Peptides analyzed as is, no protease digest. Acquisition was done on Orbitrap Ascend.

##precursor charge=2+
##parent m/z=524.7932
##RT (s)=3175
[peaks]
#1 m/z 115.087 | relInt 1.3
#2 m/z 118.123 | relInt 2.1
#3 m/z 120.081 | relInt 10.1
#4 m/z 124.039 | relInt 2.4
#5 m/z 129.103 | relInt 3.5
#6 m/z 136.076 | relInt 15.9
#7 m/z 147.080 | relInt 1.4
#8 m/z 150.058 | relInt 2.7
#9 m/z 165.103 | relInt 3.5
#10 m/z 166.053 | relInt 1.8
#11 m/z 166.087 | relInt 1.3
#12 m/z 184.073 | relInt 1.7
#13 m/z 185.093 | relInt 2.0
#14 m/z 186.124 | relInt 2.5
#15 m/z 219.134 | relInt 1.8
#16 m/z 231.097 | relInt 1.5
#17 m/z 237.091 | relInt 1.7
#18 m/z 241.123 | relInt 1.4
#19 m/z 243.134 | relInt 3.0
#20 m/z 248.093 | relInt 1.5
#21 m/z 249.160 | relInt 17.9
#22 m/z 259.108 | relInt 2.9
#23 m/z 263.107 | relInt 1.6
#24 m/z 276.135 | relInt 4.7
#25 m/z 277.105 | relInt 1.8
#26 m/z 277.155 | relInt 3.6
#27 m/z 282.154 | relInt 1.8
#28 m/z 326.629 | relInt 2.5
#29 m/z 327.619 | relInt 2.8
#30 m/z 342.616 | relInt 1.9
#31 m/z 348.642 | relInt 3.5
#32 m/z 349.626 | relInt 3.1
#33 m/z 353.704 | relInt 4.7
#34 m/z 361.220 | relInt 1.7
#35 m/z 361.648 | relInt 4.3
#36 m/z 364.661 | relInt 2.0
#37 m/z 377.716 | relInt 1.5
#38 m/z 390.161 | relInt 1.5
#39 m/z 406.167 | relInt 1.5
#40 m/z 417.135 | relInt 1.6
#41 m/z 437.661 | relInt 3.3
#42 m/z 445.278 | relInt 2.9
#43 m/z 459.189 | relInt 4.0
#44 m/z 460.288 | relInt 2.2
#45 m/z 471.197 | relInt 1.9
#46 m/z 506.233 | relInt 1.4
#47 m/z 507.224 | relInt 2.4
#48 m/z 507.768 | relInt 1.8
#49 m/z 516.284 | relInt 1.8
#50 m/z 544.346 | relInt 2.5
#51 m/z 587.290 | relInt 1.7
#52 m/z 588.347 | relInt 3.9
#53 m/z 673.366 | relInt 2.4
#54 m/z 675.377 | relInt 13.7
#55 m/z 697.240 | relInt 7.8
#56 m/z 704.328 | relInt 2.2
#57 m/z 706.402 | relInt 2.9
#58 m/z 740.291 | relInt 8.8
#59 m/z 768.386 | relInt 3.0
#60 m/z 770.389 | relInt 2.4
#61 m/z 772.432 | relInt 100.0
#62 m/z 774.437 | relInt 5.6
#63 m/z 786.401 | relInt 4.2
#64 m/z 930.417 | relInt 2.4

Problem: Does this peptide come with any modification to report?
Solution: Nope.

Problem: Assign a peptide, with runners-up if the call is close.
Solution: YLPSQVSRV, probability 0.99

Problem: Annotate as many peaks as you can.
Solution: 772.432 y7; 249.160 a2; 136.076 imm Y; 675.377 y6; 588.347 y5; 277.155 b2; 460.288 y4; 185.093 internal PS; 516.284 parent-NH3(2+); 361.220 y3; 377.716 y7-H2O(2+)

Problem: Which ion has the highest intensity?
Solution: The identity of the m/z 772.432 peak is y7: the last 7 residues (PSQVSRV), charge 1+.

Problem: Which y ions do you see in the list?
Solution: y3, y4, y5, y6 and y7.

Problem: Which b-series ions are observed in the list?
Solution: b2.